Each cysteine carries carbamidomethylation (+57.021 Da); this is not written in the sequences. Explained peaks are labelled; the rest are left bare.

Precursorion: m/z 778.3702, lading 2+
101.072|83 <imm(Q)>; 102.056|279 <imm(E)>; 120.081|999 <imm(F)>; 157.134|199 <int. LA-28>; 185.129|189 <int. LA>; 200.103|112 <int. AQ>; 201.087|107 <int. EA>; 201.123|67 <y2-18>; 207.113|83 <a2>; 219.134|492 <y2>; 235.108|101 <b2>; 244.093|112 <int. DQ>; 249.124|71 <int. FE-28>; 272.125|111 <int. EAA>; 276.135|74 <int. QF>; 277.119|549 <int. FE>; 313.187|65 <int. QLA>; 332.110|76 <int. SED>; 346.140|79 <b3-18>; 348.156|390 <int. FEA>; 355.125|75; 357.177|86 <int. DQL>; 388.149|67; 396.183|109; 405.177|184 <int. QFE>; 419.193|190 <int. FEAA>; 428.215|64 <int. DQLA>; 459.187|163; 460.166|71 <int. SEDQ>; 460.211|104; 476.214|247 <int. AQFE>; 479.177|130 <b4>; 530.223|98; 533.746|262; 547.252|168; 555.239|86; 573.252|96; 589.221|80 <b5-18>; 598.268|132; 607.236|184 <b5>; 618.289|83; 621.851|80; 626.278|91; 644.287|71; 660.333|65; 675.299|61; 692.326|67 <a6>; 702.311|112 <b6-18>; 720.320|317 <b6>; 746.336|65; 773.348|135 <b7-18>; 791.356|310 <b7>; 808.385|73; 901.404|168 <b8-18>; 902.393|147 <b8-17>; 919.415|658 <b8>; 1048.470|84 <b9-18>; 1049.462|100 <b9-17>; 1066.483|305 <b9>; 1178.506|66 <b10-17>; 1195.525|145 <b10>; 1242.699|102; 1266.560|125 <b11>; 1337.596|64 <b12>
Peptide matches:
1. FSEDQLAQFEAAIS, 0.99
Molecular formula: C69H102N16O25
Intensity explained: 80%
Bonds covered: 10 of 13
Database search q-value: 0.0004
Protein: Hemicentin-1-like (LOC116297261, A0A6P8I0R0)
Measured neutral mass: 1554.726 Da
Order not shown by the fragments: F1-S2, E3-D4, I13-S14

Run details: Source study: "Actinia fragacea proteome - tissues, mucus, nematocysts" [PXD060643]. The specimen is from Actinia fragacea. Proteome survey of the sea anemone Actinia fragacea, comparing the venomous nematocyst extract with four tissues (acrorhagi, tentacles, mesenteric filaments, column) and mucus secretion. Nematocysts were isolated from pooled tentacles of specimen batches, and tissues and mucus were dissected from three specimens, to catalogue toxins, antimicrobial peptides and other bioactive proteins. Experimental condition: extract: SDT buffer protein extract, trypsin digest. The digestion used trypsin. Measured on Q Exactive HF (HCD).